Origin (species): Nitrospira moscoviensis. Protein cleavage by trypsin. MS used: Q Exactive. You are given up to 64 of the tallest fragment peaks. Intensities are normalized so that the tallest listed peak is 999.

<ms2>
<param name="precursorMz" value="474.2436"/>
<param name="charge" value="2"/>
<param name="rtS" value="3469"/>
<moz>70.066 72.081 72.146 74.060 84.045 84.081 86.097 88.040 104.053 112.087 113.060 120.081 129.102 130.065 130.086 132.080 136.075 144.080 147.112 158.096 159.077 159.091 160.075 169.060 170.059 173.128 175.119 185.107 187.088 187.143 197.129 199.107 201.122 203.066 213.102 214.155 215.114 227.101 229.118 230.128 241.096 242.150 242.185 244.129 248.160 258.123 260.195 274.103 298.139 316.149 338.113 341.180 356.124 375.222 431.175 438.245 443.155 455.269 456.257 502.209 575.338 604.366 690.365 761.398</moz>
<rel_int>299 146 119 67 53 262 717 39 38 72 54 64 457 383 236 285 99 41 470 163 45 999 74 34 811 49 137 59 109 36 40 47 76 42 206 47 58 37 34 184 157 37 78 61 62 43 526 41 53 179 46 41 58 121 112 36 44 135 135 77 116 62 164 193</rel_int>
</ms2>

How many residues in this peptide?
Residue count: 8.

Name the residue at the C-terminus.
K, lysine.

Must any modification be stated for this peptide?
No modifications to list.

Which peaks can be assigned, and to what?
159.091 = imm(W), 86.097 = imm(L/I), 260.195 = y2+, 147.112 = y1+, 129.102 = y1-H2O+, 84.081 = imm(K-NH3), 130.086 = y1-NH3+, 761.398 = y7+, 230.128 = a2+, 316.149 = int. DSL, 690.365 = y6+, 375.222 = y3+, 575.338 = y5+, 431.175 = int. DSLD, 242.185 = y2-H2O+, 298.139 = int. DSL-H2O, 258.123 = b2+, 274.103 = int. ADS, 88.040 = imm(D)

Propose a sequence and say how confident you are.
WADSLDLK, high

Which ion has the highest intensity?
What appears at m/z 159.091 is imm(W), namely the immonium ion of tryptophan.

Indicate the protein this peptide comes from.
Peroxiredoxin (bcp2, A0A0K2GIB3), residues 86 to 93.